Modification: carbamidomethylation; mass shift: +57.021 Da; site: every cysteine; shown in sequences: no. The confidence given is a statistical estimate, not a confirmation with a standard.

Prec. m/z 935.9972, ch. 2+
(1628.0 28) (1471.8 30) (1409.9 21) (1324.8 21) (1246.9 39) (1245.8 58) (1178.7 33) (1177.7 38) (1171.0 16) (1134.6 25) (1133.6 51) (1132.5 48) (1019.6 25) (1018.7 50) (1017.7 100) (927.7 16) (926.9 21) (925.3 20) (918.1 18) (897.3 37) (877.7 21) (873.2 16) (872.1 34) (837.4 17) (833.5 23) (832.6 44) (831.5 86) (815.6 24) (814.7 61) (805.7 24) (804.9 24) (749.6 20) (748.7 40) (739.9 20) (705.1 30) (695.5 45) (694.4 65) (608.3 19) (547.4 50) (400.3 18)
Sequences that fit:
* VYISYLDSVHFFRPK	very strong, 99%
Mods: none; Calculated mass: 1869.9778 Da; Error: +1.1 ppm; Intensity explained: 67%; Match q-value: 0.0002; Protein: Histone acetyltransferase p300 (EP300, Q09472); Residues: 1393-1407; Taxon: Homo sapiens; Observed mass: 1869.980 Da
Identified fragments:
* 400.3 = y3
* 547.4 = y4
* 694.4 = y5
* 831.5 = y6
* 1017.7 = y8
* 1132.5 = y9
* 1245.8 = y10
* 705.1 = y11 2+
* 748.7 = y12 2+
* 804.9 = y13 2+
* 1177.7 = b10
* 1324.8 = b11
* 1471.8 = b12
* 1628.0 = b13
* 814.7 = b13 2+
* 877.7 = y14-H2O 2+
* 608.3 = b5-H2O
* 926.9 = precursor-H2O 2+
* 832.6 = y6 isotope
* 1018.7 = y8 isotope
* 1178.7 = b10 isotope
* 1246.9 = y10 isotope

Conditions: Peptides were produced with trypsin as the protease. MS instrument: LTQ Orbitrap Elite | fragmentation: CID. MS2 resolution: low (0.5 m/z tolerance).